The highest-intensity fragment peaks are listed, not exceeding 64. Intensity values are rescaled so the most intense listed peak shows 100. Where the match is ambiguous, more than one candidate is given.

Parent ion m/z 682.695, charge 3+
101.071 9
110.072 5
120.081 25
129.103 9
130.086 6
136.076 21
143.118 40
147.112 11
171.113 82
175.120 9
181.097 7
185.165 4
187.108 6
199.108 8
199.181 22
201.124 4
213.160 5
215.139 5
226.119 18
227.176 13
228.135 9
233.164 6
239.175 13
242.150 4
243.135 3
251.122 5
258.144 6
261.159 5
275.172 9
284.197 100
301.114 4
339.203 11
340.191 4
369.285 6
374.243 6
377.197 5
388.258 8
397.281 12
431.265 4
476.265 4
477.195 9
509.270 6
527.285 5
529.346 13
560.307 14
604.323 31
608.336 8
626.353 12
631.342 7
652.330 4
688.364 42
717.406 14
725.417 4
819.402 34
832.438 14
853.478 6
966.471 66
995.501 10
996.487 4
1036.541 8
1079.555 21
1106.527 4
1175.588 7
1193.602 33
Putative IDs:
1. PQLSTVVQPTYDIGAVAMR | 99%
Molecular formula: C90H148N24O28S
Monoisotopic mass: 2045.0616 Da
Matched intensity: 28%
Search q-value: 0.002
From protein: Catabolite control protein A (ccpA, P25144)
Position in protein: 286-304
Taxon: Bacillus subtilis
Measured neutral mass: 2045.063 Da
Residues whose order the peaks leave open: P1-Q2, S4-T5, P9-T10, G14-A15, A17-M18
Ions assigned:
101.071 9 imm Q
110.072 5 ?
120.081 25 ?
129.103 9 ?
130.086 6 ?
136.076 21 imm Y
143.118 40 ?
147.112 11 ?
171.113 82 ?
175.120 9 y1
181.097 7 ?
185.165 4 ?
187.108 6 ?
199.108 8 ?
199.181 22 ?
201.124 4 ?
213.160 5 ?
215.139 5 ?
226.119 18 b2
227.176 13 ?
228.135 9 int. GAV
233.164 6 ?
239.175 13 ?
242.150 4 int. IGA
243.135 3 ?
251.122 5 ?
258.144 6 ?
261.159 5 ?
275.172 9 ?
284.197 100 ?
301.114 4 ?
339.203 11 b3
340.191 4 ?
369.285 6 ?
374.243 6 ?
377.197 5 y3
388.258 8 ?
397.281 12 ?
431.265 4 ?
476.265 4 y4
477.195 9 int. PTYD
509.270 6 b5-H2O
527.285 5 b5
529.346 13 ?
560.307 14 ?
604.323 31 y6
608.336 8 b6-H2O
626.353 12 b6
631.342 7 ?
652.330 4 y12-H2O^2+
688.364 42 ?
717.406 14 y7
725.417 4 b7
819.402 34 ?
832.438 14 y8
853.478 6 b8
966.471 66 ?
995.501 10 y9
996.487 4 ?
1036.541 8 ?
1079.555 21 ?
1106.527 4 ?
1175.588 7 y11-H2O
1193.602 33 y11

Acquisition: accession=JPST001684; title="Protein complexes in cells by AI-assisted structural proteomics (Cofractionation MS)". The origin of the sample is Bacillus subtilis subsp. subtilis str. 168. Conditions of this sample: strain: 168. Proteolysis: trypsin. The spectra were recorded on Q Exactive.